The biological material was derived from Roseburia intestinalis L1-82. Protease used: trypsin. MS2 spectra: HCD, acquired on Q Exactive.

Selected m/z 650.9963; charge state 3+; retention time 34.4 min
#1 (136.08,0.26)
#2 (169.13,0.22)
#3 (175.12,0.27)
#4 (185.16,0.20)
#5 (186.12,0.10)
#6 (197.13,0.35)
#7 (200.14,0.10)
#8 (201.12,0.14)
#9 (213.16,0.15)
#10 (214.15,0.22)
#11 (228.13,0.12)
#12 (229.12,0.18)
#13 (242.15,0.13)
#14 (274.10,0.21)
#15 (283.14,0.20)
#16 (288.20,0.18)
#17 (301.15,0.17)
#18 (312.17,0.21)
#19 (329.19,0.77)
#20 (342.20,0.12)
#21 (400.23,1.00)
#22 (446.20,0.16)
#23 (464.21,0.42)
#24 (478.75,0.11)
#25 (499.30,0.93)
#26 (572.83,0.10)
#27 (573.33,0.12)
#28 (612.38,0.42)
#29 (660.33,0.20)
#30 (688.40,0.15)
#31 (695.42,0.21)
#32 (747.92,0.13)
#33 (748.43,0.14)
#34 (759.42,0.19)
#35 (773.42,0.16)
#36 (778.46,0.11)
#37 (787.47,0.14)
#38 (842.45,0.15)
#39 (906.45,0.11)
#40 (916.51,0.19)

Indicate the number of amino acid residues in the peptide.
The peptide is 18 residues long.

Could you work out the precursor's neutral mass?
The calculation (m/z − 1.00728) × 3 returns 1949.967 Da.

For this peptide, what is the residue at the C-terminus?
R (arginine).

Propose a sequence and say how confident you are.
1. DGKYPVLNSAM[+15.9949]M[+15.9949]LVAPGR - confident, 99%

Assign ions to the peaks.
136.08  imm. Y
169.13  int. PV-CO
175.12  y1
185.16  int. VL-CO
186.12  int. GK
197.13  int. PV
200.14  int. LN-CO
213.16  int. VL
228.13  int. LN
283.14  b3-H2O
301.15  b3
312.17  y3-NH3
329.19  y3
400.23  y4
446.20  b4-H2O
464.21  b4
478.75  b9-H2O++
499.30  y5
612.38  y6
660.33  b6
695.42  y7-CH4SO
759.42  y7
773.42  b7
842.45  y8-CH4SO
906.45  y8
Another precursor seems to contribute: TGDIEVIATDIR (2+, m/z 651.85): b3 274.10, y2 288.20, y6 688.40, y7 787.47, y8 916.51